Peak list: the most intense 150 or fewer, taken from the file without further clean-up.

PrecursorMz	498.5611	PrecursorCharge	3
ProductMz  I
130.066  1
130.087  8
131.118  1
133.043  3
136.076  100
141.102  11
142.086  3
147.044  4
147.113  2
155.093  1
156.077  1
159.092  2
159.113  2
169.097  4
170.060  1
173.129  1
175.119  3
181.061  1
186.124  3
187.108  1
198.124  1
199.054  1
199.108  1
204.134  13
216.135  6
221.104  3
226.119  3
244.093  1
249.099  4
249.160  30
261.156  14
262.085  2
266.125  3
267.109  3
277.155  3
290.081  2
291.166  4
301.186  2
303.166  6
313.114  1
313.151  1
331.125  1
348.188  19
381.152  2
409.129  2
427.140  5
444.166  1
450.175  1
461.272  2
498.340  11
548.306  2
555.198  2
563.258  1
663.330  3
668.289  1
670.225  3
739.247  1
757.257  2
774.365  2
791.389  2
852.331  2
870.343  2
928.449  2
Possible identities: none found

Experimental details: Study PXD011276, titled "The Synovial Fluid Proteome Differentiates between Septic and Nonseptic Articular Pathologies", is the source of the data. Material from Equus caballus was analysed. Conditions of this sample: material: synovial fluid; health: osteoarthritis; extract: ProteoMiner low-abundance protein enrichment, on-bead tryptic digest. Cleavage enzyme: trypsin. Source instrument: Q Exactive.